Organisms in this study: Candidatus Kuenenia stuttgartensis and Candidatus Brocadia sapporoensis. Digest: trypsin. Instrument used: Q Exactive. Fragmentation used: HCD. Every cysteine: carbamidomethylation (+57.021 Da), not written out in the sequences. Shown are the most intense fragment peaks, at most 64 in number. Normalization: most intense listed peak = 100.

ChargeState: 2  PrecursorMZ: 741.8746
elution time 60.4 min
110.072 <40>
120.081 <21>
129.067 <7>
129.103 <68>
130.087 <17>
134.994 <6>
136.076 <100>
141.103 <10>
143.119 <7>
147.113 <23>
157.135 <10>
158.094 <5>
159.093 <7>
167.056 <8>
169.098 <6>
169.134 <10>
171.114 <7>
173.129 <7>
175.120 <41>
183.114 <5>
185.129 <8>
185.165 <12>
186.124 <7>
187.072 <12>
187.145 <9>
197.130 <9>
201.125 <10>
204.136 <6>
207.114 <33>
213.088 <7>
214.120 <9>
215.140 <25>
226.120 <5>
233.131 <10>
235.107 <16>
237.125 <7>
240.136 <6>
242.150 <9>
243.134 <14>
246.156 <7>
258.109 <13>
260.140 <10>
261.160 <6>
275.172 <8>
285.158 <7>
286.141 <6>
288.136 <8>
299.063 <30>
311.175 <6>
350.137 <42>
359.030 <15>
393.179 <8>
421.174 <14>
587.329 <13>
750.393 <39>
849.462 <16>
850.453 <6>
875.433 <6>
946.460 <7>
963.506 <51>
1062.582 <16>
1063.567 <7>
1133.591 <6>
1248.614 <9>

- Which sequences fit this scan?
  YADAVNVYNNALR
Chance of being right: 99%

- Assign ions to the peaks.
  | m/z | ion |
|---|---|
| 136.08 | imm(Y) |
| 143.12 | AV-CO internal |
| 157.14 | AL-CO internal |
| 158.09 | y1-NH3 |
| 171.11 | AV internal |
| 175.12 | y1 |
| 185.13 | AL internal |
| 186.12 | VN-CO internal |
| 187.07 | AD internal |
| 207.11 | a2 |
| 214.12 | VN internal |
| 235.11 | b2 |
| 258.11 | ADA internal |
| 285.16 | AVN internal |
| 286.14 | DAV internal |
| 350.14 | b3 |
| 393.18 | a4 |
| 421.17 | b4 |
| 587.33 | y5 |
| 750.39 | y6 |
| 849.46 | y7 |
| 963.51 | y8 |
| 1062.58 | y9 |

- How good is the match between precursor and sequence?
  The m/z should be 741.8704 in theory, so the error is +5.6 ppm.

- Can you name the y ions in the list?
  y1, y5, y6, y7, y8 and y9.

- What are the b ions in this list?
  b2, b3 and b4.